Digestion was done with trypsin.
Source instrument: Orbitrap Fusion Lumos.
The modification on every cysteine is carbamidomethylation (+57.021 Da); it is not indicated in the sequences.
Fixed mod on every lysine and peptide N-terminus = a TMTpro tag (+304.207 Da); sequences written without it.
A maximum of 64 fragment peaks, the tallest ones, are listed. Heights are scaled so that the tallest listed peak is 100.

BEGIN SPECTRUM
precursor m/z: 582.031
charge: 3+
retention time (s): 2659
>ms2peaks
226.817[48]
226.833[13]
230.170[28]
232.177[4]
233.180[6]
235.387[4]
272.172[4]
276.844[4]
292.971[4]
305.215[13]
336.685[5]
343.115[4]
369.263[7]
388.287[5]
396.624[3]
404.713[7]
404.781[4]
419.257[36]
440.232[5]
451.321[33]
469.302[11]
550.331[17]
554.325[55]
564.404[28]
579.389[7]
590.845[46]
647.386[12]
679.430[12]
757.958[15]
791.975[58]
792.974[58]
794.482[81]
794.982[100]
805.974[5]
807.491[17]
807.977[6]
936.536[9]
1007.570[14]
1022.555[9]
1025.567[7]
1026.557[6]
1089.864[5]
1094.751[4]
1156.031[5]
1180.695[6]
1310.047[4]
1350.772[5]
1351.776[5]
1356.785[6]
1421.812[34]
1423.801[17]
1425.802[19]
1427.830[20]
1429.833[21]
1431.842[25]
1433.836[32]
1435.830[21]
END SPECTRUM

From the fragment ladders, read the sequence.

At charge 3+, a precursor m/z of 582.031 gives a neutral mass of 1743.071 Da.

y series, C-terminal residue first, counted from water plus a proton (19.018):
y1 451.321: +432.303 = K(+304.21)
y2 564.404: +113.083 = L/I
y3 679.430: +115.026 = D
y4 807.491: +128.061 = Q
y5 936.536: +129.045 = E
y6 1007.570: +71.034 = A
From the end of the y ladder to the whole peptide (MH+): 736.51 = K(+304.21) with the terminal +304.21

Spectrum assigned to KAEQDLK (calc. 1743.071 Da). The ladders do not distinguish L from I.

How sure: 99%
Fragment assignments: whole tag = 305.215, b1^2+ = 369.263, b2^2+ = 404.781, y1 = 451.321, b3^2+ = 469.302, y2 = 564.404, b5^2+ = 590.845, b6^2+ = 647.386, y3 = 679.430, y4 = 807.491, y5 = 936.536, y6 = 1007.570